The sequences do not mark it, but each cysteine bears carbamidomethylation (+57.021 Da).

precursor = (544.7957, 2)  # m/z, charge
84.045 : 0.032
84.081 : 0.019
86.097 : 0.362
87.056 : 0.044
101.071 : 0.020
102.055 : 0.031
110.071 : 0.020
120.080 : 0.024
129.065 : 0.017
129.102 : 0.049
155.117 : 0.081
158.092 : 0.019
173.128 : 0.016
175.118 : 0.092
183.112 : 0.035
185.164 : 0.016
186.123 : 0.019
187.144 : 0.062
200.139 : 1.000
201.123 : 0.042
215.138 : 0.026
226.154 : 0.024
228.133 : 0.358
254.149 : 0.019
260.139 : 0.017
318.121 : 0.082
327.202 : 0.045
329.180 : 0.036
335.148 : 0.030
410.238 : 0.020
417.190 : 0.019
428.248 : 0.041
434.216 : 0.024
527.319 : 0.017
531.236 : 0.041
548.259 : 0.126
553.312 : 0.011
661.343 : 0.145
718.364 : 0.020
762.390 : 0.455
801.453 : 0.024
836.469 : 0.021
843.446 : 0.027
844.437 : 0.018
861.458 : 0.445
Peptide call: VQVTDTNRR
How sure: 0.35
Observed mass: 1087.577 Da
Peaks accounted for: 175.118 y1 | 661.343 y5 | 762.390 y6 | 861.458 y7 | 228.133 b2 | 327.202 b3 | 428.248 b4 | 158.092 y1-NH3 | 843.446 y7-H2O | 844.437 y7-NH3 | 410.238 b4-H2O | 200.139 a2 | 173.128 internal VT-CO | 183.112 internal VT-H2O | 201.123 internal VT | 329.180 internal QVT | 84.045 imm(Q-NH3) | 87.056 imm(N) | 101.071 imm(Q)

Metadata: The material is from Bos taurus. Cells incubated 12 h in RPMI with 20% EV-depleted FCS; EV isolated from supernatant by ultracentrifugation, trypsin-digested; nanoLC-MS/MS on Q Exactive HF with Ultimate 3000; label-free quantification in Progenesis QI, Mascot search. The sample: strain: TBL20 (BL20 infected with Theileria annulata Hissar); material: extracellular vesicles from culture supernatant; treatment: Theileria annulata infection; time: 12 hours conditioning; medium: RPMI with 20% EV-depleted fetal calf serum; extract: ultracentrifugation EV pellet, tryptic digest. Cleavage enzyme: trypsin.